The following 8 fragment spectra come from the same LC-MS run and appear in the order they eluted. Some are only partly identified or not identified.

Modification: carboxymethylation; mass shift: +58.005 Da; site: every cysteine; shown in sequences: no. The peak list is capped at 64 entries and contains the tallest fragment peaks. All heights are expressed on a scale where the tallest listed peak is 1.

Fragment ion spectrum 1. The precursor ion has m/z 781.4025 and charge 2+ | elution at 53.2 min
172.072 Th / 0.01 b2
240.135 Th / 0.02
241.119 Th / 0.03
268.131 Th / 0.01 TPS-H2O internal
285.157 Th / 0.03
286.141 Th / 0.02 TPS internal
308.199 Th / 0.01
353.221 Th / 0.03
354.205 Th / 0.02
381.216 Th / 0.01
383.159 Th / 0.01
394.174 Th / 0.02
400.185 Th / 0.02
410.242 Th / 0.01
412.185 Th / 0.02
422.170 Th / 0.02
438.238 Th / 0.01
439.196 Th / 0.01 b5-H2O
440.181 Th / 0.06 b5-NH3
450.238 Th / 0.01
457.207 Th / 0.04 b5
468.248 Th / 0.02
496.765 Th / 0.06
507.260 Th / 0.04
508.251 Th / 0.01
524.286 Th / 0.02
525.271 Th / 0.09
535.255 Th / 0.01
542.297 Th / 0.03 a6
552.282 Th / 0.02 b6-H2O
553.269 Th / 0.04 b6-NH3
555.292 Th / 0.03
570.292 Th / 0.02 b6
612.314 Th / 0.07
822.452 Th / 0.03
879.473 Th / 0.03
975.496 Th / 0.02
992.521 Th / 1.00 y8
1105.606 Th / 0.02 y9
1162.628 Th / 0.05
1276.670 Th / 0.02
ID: NGTPSLFDWLLELG
Reliability: low, 60%

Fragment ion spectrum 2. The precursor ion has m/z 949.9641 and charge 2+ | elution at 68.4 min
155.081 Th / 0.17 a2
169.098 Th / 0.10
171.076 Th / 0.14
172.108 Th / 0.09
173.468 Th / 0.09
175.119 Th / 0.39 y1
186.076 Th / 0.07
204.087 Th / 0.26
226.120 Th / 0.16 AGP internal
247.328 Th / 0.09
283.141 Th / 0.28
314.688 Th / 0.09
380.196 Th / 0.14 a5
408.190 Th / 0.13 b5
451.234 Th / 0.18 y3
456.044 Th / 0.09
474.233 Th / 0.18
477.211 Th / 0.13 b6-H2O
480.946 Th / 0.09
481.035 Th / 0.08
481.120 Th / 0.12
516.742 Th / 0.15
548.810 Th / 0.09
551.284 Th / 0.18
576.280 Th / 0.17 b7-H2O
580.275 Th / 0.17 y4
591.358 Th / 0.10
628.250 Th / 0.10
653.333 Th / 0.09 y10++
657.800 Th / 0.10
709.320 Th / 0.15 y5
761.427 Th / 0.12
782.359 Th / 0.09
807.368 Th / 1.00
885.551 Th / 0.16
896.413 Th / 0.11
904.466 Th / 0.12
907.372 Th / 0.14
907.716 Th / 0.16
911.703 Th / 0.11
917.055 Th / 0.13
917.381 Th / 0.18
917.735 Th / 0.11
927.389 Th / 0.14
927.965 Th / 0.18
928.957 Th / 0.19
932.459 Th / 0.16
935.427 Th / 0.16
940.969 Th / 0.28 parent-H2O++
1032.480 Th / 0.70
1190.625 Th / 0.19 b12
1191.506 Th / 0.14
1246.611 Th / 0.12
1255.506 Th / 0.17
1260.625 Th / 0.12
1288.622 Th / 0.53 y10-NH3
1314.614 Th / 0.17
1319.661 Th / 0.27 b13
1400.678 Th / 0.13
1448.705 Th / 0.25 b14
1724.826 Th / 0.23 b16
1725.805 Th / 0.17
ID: [-17.0265]-QAGPASVPLRTEEEFER
Reliability: high, 90%

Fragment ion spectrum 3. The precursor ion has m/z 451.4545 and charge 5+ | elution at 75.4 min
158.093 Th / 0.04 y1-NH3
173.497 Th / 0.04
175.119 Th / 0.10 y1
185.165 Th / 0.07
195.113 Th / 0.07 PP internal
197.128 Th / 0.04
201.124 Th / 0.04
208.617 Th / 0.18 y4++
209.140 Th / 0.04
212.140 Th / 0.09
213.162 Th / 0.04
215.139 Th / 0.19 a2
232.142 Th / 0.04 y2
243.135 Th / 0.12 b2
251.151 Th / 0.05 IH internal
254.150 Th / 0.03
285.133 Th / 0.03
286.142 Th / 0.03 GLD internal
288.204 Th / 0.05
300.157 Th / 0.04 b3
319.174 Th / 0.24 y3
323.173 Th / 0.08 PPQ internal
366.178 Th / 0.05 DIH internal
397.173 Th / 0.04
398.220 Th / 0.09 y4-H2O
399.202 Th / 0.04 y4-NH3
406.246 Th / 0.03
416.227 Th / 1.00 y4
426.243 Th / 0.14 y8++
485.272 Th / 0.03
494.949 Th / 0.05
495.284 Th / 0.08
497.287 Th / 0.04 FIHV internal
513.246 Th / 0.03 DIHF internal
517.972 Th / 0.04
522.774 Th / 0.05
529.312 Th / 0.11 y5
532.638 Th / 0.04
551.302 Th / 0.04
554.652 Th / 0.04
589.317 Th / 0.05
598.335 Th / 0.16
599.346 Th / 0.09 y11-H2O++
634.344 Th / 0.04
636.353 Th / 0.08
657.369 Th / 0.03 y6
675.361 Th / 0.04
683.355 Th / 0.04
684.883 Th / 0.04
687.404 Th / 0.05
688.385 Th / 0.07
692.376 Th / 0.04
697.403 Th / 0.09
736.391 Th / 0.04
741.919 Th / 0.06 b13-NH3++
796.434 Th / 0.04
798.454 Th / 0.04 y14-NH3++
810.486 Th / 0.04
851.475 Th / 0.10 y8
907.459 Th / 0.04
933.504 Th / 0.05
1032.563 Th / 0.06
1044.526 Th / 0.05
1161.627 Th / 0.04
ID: IEGLDIHFIHVKPPQLPSGR
Reliability: high, 90%

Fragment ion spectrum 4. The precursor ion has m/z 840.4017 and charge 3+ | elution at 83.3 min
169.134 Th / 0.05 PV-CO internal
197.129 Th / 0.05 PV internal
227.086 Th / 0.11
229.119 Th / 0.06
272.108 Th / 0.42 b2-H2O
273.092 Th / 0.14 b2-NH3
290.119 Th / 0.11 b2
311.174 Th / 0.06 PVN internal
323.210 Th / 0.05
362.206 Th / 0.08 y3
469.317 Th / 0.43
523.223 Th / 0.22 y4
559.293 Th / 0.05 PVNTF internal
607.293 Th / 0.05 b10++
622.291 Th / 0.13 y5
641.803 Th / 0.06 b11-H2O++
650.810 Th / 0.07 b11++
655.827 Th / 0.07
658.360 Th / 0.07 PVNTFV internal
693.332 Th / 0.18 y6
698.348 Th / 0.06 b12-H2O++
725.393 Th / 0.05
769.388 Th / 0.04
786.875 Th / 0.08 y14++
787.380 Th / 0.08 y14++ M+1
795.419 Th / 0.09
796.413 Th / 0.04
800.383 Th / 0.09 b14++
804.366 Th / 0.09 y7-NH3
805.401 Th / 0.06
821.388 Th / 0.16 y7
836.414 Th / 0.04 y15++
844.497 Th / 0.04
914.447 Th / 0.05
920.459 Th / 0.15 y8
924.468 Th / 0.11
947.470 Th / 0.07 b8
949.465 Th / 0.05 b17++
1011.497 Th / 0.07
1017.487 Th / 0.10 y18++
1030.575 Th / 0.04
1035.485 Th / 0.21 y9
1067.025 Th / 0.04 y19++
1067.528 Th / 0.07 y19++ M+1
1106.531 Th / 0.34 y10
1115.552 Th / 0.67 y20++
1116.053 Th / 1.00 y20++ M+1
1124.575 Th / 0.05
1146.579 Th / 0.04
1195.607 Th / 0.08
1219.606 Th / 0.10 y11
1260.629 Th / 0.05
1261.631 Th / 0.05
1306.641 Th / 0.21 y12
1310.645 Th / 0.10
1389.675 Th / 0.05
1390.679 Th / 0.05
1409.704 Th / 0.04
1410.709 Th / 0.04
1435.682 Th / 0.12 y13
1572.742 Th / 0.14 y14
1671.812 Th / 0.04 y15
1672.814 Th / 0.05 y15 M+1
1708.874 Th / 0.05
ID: CKPVNTFVHESLADVQAVCSQK
Reliability: very high, 99%

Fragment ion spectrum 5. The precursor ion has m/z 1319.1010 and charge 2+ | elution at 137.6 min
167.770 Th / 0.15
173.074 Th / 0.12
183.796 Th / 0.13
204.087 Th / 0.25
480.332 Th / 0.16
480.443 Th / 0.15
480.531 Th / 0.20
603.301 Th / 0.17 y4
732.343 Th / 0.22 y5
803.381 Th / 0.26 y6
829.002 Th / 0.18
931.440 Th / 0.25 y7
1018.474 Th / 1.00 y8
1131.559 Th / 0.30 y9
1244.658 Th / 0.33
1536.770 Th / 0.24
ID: ELVDEEADEAYELLSQAENWQR
Reliability: high, 90%

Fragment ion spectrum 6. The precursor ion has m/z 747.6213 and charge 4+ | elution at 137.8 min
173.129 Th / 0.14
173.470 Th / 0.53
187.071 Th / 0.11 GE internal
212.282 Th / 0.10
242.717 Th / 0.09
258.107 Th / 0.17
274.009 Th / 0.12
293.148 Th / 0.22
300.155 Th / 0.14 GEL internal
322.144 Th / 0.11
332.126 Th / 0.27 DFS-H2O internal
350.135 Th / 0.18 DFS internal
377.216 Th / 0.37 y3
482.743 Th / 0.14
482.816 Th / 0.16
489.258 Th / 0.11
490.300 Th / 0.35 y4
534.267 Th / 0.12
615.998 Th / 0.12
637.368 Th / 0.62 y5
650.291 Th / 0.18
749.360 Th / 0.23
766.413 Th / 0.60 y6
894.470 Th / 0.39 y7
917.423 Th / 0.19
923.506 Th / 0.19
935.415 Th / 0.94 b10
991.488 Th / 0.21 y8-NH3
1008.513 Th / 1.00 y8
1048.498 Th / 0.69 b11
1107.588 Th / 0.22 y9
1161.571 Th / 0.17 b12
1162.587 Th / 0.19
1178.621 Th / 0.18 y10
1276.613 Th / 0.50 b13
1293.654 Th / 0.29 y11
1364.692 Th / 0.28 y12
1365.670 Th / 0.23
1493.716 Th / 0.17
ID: VPSSSYGAGELLDFSLADAVNQEFLTTR
Reliability: very high, 99%

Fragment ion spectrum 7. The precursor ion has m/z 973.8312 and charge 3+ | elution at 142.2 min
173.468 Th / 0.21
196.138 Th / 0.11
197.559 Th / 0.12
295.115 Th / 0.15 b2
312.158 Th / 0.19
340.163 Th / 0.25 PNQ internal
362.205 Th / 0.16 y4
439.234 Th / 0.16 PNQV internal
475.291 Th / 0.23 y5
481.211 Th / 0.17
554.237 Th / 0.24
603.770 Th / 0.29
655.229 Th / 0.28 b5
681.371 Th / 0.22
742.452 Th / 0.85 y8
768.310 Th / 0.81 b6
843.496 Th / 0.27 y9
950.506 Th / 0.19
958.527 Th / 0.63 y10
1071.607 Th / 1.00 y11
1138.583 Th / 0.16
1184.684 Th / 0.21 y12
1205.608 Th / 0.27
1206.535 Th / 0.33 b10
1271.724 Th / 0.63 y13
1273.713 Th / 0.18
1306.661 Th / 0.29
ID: FM[+15.9949]CAQLPNQVLESISIIDTPGILSGAK
Reliability: high, 90%

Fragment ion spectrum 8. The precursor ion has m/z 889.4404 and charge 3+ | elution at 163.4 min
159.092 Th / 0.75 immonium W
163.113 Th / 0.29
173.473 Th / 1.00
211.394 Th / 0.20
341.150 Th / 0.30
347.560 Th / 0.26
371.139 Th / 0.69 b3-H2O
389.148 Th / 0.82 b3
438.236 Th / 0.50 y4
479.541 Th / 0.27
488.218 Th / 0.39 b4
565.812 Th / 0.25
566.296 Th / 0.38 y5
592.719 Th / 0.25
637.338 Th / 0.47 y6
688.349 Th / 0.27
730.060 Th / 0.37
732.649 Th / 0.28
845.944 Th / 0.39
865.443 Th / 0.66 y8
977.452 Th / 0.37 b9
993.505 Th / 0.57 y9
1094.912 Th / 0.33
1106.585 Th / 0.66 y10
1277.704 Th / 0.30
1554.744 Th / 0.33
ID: DSWVFGGIDPTSGAAVLQEVAQSFGK
Reliability: high, 90%

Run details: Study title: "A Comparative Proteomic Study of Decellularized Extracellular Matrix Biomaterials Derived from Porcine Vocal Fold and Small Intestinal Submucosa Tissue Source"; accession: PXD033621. The biological material was derived from Sus scrofa. Experimental condition: material: vocal fold; treatment: decellularized. Digestion protease: trypsin. The peptides were measured on Orbitrap Fusion.